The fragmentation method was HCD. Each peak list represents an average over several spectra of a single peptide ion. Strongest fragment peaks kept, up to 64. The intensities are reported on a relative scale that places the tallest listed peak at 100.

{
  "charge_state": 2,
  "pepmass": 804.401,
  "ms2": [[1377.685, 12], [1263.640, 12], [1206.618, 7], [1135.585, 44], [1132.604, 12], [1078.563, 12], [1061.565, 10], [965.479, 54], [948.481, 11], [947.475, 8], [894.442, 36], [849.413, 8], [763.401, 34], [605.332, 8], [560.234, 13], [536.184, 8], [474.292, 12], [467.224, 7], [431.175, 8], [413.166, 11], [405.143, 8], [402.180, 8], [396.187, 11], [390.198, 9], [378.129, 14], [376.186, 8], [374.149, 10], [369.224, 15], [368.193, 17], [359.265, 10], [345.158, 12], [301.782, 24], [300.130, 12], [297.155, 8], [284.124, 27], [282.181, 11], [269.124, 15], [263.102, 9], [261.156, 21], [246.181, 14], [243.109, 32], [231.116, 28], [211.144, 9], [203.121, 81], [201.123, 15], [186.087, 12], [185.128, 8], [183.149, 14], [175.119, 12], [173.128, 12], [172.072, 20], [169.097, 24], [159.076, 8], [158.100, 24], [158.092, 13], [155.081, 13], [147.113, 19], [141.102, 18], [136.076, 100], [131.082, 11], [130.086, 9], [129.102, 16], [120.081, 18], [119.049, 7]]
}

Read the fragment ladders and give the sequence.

Precursor record: m/z 804.401 | charge 2+ | neutral mass 1606.787 Da.

Beginning at water plus a proton (19.018), read the y ions from the C-terminus:
y1 147.113: +128.095 = K
y2 246.181: +99.068 = V
y3 359.265: +113.084 = L/I
y4 474.292: +115.027 = D
y5 605.332: +131.040 = M
y7 763.401: +158.069 = a gap that may be A + S, or G + T (this step gives no order)
y8 894.442: +131.041 = M
y9 965.479: +71.037 = A
y10 1078.563: +113.084 = L/I
y11 1135.585: +57.022 = G
y12 1206.618: +71.033 = A
y13 1263.640: +57.022 = G
y14 1377.685: +114.045 = N
MH+ - last y ion: 230.11 = a gap that may be E + T, or M + V (this step gives no order)

b series, N-terminal end first, starting from the mass of a proton (1.007):
b2 231.116: +230.109 = a gap that may be E + T, or M + V (this step gives no order)
b3 345.158: +114.042 = N
b4 402.180: +57.022 = G

These singly charged ions give only part of the sequence: [230.109 Da]NGAGLAM[158.069 Da]MDLVK. L = Leu or Ile.

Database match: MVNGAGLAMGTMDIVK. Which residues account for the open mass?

230.109: MV, 230.109 by calculation
158.069: GT, 158.069 by calculation
Calculated mass 1606.788 Da; observed 1606.787 Da.

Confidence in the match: firm, 99%
Peak annotations: 129.102 y1-18; 130.086 y1-17; 147.113 y1; 186.087 GAG internal; 203.121 a2; 231.116 b2; 243.109 NGA internal; 246.181 y2; 300.130 NGAG internal; 345.158 b3; 359.265 y3; 402.180 b4; 405.143 GTMD internal; 474.292 y4; 605.332 y5; 763.401 y7; 894.442 y8; 947.475 y9-18; 965.479 y9; 1078.563 y10; 1135.585 y11; 1206.618 y12; 1263.640 y13; 1377.685 y14